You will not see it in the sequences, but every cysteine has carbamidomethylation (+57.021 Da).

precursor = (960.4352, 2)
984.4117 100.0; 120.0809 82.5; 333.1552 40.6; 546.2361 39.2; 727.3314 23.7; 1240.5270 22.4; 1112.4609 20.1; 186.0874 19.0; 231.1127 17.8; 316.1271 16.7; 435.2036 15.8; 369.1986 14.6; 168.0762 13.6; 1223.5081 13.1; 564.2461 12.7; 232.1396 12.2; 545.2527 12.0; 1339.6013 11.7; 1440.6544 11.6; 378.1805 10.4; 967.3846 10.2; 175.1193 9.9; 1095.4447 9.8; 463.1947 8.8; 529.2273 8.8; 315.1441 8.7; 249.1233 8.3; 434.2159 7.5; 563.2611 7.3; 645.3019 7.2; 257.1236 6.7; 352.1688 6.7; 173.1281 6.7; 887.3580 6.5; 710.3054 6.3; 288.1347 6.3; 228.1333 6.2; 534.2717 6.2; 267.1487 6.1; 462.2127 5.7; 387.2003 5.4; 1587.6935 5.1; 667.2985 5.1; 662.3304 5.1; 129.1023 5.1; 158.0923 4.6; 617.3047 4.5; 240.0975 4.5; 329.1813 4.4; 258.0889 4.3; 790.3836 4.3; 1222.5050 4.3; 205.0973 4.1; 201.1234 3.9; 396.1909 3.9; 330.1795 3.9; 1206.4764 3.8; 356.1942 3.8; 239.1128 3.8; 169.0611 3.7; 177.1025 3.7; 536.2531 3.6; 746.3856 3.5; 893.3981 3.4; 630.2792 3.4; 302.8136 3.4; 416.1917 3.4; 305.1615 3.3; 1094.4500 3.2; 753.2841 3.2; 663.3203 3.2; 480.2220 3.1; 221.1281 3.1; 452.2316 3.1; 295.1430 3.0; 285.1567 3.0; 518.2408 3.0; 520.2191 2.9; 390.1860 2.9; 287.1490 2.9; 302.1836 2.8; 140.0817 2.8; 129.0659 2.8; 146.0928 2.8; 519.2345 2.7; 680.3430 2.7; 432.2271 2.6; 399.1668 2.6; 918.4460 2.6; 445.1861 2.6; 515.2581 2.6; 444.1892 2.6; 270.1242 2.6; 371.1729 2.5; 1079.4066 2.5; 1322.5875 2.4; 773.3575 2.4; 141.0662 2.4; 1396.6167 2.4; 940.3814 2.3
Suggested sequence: QGFFTVQQPCPTCHGR
Reliability: near certain, 99%
Formula: C82H122N26O24S2 | Calculated mass: 1918.8567 Da | Mass error: -0.4 ppm | Matched intensity: 76% | Bond coverage: 14 of 15 | Organism: Proteus mirabilis
Matched peaks: 120.0809 is imm F; 158.0923 is a2; 168.0762 is b2-H2O; 169.0611 is b2-NH3; 173.1281 is internal-TV-CO; 175.1193 is y1; 177.1025 is internal-GF-CO; 186.0874 is b2; 201.1234 is internal-TV; 205.0973 is internal-GF; 221.1281 is internal-FT-CO; 228.1333 is internal-VQ; 231.1127 is internal-FT-H2O; 232.1396 is y2; 249.1233 is internal-FT; 257.1236 is internal-QQ; 258.0889 is internal-PC; 267.1487 is internal-FF-CO; 295.1430 is internal-FF; 305.1615 is a3; 315.1441 is b3-H2O; 316.1271 is b3-NH3; 329.1813 is internal-TVQ; 333.1552 is b3; 352.1688 is y3-NH3; 356.1942 is internal-VQQ; 369.1986 is y3; 378.1805 is internal-FFT-H2O; 396.1909 is internal-FFT; 452.2316 is a4; 462.2127 is b4-H2O; 463.1947 is b4-NH3; 480.2220 is b4; 529.2273 is y4; 563.2611 is b5-H2O; 564.2461 is b5-NH3; 630.2792 is y5; 662.3304 is b6-H2O; 663.3203 is b6-NH3; 680.3430 is b6; 710.3054 is y6-NH3; 727.3314 is y6; 753.2841 is internal-PCPTCH; 790.3836 is b7-H2O; 887.3580 is y7; 918.4460 is b8-H2O; 967.3846 is y8-NH3; 984.4117 is y8; 1094.4500 is y9-H2O; 1095.4447 is y9-NH3; 1112.4609 is y9; 1222.5050 is y10-H2O; 1223.5081 is y10-NH3; 1240.5270 is y10; 1322.5875 is y11-NH3; 1339.6013 is y11; 1440.6544 is y12; 1587.6935 is y13

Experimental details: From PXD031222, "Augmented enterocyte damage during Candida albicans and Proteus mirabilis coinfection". Species in the dataset: Candida albicans and Proteus mirabilis HI4320. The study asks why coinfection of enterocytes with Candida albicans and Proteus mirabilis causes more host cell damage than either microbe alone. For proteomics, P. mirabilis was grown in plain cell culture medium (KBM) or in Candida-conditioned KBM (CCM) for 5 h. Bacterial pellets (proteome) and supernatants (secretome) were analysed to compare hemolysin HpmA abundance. Sample details: strain: HI4320; medium: KBM cell culture medium; treatment: none (unconditioned medium); time: 5 h. Protein cleavage by trypsin. Mass spectrometer: Q Exactive HF.